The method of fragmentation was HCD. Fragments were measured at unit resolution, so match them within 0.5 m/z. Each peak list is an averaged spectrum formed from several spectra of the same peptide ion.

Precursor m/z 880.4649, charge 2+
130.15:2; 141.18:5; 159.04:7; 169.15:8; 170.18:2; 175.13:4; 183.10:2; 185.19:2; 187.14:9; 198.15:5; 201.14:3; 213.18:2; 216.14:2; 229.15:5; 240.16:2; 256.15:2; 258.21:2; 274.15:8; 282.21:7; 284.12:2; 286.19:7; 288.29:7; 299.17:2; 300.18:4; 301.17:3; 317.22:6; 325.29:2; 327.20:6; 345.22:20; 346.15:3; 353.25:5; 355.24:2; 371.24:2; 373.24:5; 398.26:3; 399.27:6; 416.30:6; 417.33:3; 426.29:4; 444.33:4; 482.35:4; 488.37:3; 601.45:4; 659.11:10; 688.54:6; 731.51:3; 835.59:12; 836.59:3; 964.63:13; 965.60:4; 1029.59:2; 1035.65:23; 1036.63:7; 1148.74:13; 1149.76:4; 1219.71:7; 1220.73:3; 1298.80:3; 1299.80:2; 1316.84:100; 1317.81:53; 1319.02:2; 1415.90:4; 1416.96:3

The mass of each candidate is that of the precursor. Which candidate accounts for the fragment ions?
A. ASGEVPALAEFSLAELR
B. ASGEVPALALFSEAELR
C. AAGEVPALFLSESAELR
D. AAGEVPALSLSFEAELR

Option A. b and y ions matched: 19 for A, 16 for B, 4 for C and 6 for D.

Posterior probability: 99%
Fragment assignments: 175.13 y1, 288.29 y2, 417.33 y3, 488.37 y4, 601.45 y5, 688.54 y6, 835.59 y7, 964.63 y8, 1035.65 y9, 1148.74 y10, 1219.71 y11, 1316.84 y12, 659.11 y12^2+, 1415.90 y13, 159.04 b2, 216.14 b3, 345.22 b4, 444.33 b5, 399.27 y3-H2O, 1298.80 y12-H2O, 141.18 b2-H2O, 198.15 b3-H2O, 327.20 b4-H2O, 426.29 b5-H2O, 317.22 a4, 416.30 a5, 836.59 y7 M+1, 965.60 y8 M+1, 1036.63 y9 M+1, 1149.76 y10 M+1, 1220.73 y11 M+1, 1317.81 y12 M+1, 1416.96 y13 M+1